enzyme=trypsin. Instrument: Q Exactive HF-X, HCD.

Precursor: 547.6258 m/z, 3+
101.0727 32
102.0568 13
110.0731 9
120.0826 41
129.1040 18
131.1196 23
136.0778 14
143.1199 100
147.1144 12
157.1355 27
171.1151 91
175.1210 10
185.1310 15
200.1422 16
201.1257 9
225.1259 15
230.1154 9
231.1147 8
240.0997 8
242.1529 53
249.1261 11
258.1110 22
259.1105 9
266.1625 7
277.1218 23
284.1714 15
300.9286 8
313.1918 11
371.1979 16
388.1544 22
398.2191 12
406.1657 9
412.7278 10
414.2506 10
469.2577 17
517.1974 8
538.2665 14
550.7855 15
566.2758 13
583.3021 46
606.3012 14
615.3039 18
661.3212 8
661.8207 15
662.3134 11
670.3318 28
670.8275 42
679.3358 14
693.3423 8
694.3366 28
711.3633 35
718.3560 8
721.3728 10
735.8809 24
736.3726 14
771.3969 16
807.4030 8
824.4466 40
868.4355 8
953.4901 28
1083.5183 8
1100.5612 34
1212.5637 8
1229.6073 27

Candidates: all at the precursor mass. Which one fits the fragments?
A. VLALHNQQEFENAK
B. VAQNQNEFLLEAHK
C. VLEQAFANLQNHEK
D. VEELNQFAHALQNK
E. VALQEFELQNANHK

Option E: VALQEFELQNANHK.

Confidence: confident
Peaks accounted for: 147.1144 is y1, 284.1714 is y2, 398.2191 is y3, 469.2577 is y4, 583.3021 is y5, 711.3633 is y6, 824.4466 is y7, 412.7278 is y7 2+, 953.4901 is y8, 1100.5612 is y9, 550.7855 is y9 2+, 1229.6073 is y10, 615.3039 is y10 2+, 679.3358 is y11 2+, 735.8809 is y12 2+, 771.3969 is y13 2+, 171.1151 is b2, 129.1040 is y1-H2O, 266.1625 is y2-H2O, 566.2758 is y5-NH3, 694.3366 is y6-NH3, 606.3012 is y10-H2O 2+, 670.3318 is y11-H2O 2+, 670.8275 is y11-NH3 2+, 143.1199 is a2, 157.1355 is AL-CO internal, 185.1310 is AL internal, 230.1154 is QE-CO internal, 240.0997 is QE-H2O internal, 242.1529 is LQ internal, 249.1261 is EF-CO internal, 258.1110 is QE internal, 259.1105 is EF-H2O internal, 277.1218 is EF internal, 313.1918 is ALQ internal, 371.1979 is LQE internal, 388.1544 is EFE-H2O internal, 406.1657 is EFE internal, 101.0727 is Imm-Q, 102.0568 is Imm-E, 110.0731 is Imm-H, 120.0826 is Imm-F